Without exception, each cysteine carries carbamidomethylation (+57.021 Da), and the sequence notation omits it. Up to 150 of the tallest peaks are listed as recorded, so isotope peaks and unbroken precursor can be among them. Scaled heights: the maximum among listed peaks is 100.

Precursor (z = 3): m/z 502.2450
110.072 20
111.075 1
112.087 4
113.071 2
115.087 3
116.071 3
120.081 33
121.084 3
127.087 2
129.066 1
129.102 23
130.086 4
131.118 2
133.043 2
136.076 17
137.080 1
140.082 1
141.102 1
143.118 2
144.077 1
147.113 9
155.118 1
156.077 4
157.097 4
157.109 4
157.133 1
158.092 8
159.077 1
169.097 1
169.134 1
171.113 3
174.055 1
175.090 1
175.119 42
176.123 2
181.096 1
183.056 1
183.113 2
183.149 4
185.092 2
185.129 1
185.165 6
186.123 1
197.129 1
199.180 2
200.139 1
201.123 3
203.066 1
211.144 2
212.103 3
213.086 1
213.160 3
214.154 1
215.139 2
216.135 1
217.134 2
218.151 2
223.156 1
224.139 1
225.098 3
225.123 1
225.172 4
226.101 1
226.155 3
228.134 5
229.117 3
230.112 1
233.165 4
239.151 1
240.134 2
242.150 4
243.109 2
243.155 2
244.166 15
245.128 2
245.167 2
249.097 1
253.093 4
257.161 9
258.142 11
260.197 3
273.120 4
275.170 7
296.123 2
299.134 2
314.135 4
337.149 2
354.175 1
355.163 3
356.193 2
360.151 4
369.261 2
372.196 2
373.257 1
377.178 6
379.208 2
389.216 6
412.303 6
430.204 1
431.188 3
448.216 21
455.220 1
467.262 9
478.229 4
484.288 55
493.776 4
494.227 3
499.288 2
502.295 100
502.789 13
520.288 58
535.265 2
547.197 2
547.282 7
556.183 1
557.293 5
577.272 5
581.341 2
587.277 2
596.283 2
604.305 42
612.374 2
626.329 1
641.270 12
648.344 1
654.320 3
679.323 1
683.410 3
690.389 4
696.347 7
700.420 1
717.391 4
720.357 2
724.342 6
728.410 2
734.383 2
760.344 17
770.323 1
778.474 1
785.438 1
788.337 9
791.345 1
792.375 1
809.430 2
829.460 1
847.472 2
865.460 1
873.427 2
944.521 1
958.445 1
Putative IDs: {"LQHDM(ox)FIGVASDR": "99%"}
PTMs: oxidation on M5; Molecular formula: C64H101N19O21S; Theoretical neutral mass: 1503.7140 Da; Mass error: -0.6 ppm; Order not shown by the fragments: L1-Q2, D4-M5, S11-D12
Peak labels: y1 (175.119); y6 (604.305); immonium F (120.081); y4 (448.216); immonium H (110.072); a6 (760.344); b5 (641.270); b6 (788.337); y1-NH3 (158.092); y5 (547.282); y3 (377.178); b6-CH4SO (724.342); b5-CH4SO (577.272); GVA internal (228.134); b2 (242.150); y1-H2O (157.109); y3-NH3 (360.151); immonium R-NH3 (112.087); y2-NH3 (273.120); y7 (717.391); y4-NH3 (431.188); immonium F+i (121.084); y1+i (176.123); y6-NH3 (587.277); b2+i (243.155); HDM(ox)F internal (547.197); b3 (379.208); b2-NH3 (225.123); b8 (958.445); b6-H2O (770.323); b2-H2O (224.139); y4-H2O (430.204); a2 (214.154); immonium H+i (111.075)

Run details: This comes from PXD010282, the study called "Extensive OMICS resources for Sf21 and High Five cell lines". The study's record names Spodoptera frugiperda and Trichoplusia ni. Sample details: strain: Sf21; material: cells; extract: tryptic peptides, high pH reversed-phase prefractionated; method: MaxQuant Andromeda peak list, HCD FTMS. Cleavage enzyme: trypsin. Peaks come from MaxQuant's processed lists, in which most multiply charged fragments are given as 1+.